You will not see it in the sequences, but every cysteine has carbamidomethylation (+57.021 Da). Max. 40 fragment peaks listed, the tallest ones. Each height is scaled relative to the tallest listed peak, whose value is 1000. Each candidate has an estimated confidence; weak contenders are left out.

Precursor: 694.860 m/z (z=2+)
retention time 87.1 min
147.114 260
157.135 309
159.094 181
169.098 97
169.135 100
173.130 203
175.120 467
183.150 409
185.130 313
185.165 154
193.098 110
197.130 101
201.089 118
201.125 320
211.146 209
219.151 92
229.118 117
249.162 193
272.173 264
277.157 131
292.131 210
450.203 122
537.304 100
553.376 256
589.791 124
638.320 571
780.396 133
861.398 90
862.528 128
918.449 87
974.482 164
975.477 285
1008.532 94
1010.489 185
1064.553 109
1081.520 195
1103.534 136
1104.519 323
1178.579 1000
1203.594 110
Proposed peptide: LPPATEFEESLR
Match probability: 99%
Not ruled out: none close
Formula: C62H97N15O21
Calculated mass: 1387.6983 Da
Share of listed intensity explained: 38%
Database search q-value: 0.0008
Taxon: Bombyx mori
Stretches of unproven order: T5-E6, F7-L11
Interpreted peaks:
147.114 260 <n/a>
157.135 309 <n/a>
159.094 181 <n/a>
169.098 97 <n/a>
169.135 100 <n/a>
173.130 203 <n/a>
175.120 467 <y1>
183.150 409 <a2>
185.130 313 <n/a>
185.165 154 <n/a>
193.098 110 <n/a>
197.130 101 <n/a>
201.089 118 <n/a>
201.125 320 <n/a>
211.146 209 <b2>
219.151 92 <n/a>
229.118 117 <n/a>
249.162 193 <n/a>
272.173 264 <n/a>
277.157 131 <n/a>
292.131 210 <n/a>
450.203 122 <n/a>
537.304 100 <n/a>
553.376 256 <n/a>
589.791 124 <y10++>
638.320 571 <y11++>
780.396 133 <y6>
861.398 90 <n/a>
862.528 128 <n/a>
918.449 87 <n/a>
974.482 164 <n/a>
975.477 285 <n/a>
1008.532 94 <n/a>
1010.489 185 <y8>
1064.553 109 <n/a>
1081.520 195 <y9>
1103.534 136 <n/a>
1104.519 323 <n/a>
1178.579 1000 <y10>
1203.594 110 <n/a>

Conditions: Origin (species): Bombyx mori. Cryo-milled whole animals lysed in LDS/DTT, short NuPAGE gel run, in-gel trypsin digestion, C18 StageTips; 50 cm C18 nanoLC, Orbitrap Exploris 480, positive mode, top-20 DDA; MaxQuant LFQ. Conditions of this sample: material: whole animal; time: egg, freshly laid (white); stage: egg. Cleaved with trypsin. Instrument: Orbitrap Exploris 480 (fragmentation by HCD).